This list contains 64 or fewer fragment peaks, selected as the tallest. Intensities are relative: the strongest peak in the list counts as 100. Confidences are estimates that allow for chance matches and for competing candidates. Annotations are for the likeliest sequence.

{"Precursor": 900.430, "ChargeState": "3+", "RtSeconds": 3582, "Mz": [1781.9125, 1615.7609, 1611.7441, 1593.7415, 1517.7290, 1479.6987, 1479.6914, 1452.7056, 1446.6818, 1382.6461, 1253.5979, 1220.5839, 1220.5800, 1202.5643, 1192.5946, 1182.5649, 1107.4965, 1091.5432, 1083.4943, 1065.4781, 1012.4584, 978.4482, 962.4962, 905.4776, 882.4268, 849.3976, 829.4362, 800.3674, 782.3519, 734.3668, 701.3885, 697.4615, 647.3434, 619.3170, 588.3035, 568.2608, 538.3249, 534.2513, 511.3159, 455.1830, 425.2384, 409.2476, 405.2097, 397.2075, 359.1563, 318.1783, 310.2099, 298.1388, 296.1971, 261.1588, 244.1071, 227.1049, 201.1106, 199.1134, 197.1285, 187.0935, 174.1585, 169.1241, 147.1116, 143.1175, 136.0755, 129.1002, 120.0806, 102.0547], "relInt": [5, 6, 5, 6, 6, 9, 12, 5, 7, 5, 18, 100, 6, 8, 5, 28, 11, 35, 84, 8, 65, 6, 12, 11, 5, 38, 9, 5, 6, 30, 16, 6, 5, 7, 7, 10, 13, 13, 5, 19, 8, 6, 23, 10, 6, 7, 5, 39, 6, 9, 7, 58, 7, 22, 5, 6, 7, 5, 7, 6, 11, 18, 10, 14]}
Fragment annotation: 147.11 [y_1 +K], 261.16 [y_2 +N], 318.18 [y_3 +G], 405.21 [y_4 +S], 534.25 [y_5 +E], 647.34 [y_6 +L], 734.37 [y_7 +S], 849.40 [y_8 +D], 1012.46 [y_9 +Y], 1083.49 [y_10 +A], 1182.56 [y_11 +V], 1253.60 [y_12 +A], 1382.65 [y_13 +E], 1479.70 [y_14 +P], 310.21 [b_3 +IPV], 538.32 [b_5 +VE], 701.39 [b_6 +Y], 905.48 [b_8 +FG], 962.50 [b_9 +G], 1091.54 [b_10 +E], 1220.58 [b_11 +E], 1446.68 [b_13 +PE], 1517.73 [b_14 +A], 1065.48 [y_10-18], 1202.56 [b_11-18], 1192.59 [a_11], 197.13 [int(PV)], 227.10 [int(EP)], 296.20 [int(PVV)], 298.14 [int(PEA)], 397.21 [int(PEAV)], 425.24 [int(PVVE)], 588.30 [int(PVVEY)], 102.05 [imm(E)], 120.08 [imm(F)], 136.08 [imm(Y)]
Shortlist:
* IPVVEYFGGEEPEAVAYDSLESGNK (0.99)
PTMs: none | Formula: C121H179N27O43 | Calculated monoisotopic mass: 2698.2650 Da | Share of listed intensity explained: 77% | Bonds covered: 20 of 24 | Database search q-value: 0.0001 | Neutral mass: 2698.268 Da

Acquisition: Protein digestion was performed with trypsin.